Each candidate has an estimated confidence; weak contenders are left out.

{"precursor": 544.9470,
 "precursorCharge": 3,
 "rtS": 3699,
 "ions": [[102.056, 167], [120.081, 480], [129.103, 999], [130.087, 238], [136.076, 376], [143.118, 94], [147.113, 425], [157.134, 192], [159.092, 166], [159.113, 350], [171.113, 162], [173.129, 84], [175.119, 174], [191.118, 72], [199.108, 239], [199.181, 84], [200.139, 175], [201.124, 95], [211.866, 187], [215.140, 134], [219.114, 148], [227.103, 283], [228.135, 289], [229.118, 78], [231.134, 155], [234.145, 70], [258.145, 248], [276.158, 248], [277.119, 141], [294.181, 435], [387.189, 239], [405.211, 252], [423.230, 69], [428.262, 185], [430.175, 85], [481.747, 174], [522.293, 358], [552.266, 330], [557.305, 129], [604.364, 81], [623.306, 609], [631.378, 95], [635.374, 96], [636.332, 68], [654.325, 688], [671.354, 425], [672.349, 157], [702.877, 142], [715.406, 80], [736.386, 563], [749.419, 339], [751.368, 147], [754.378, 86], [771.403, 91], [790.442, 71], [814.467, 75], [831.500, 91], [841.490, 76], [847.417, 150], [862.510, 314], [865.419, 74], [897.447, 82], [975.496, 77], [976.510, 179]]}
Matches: {"KIWENPELAFEEK": 0.99}
Modified residues: none
Precursor error: -0.2 ppm
Explained intensity: 57%
Backbone bonds with an ion: 9 of 12
Source protein: Glutamate carboxypeptidase (CD630_08490, Q18A44)
Assigned peaks: 102.056 -> Imm-E; 120.081 -> Imm-F; 129.103 -> y1-18; 130.087 -> y1-17; 147.113 -> y1; 159.092 -> Imm-W; 191.118 -> internal AF-28; 199.108 -> internal PE-28; 219.114 -> internal AF; 227.103 -> internal PE; 258.145 -> y2-18; 276.158 -> y2; 277.119 -> internal FE; 387.189 -> y3-18; 428.262 -> b3; 430.175 -> internal WEN; 481.747 -> y8^2; 552.266 -> y4; 557.305 -> b4; 623.306 -> y5; 654.325 -> b5-17; 671.354 -> b5; 736.386 -> y6; 751.368 -> b6-17; 847.417 -> y7-18; 865.419 -> y7; 897.447 -> b7

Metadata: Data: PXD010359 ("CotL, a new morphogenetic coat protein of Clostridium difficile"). This sample is of Clostridioides difficile 630 origin. Digestion enzyme: trypsin. Acquired on Q Exactive HF with HCD.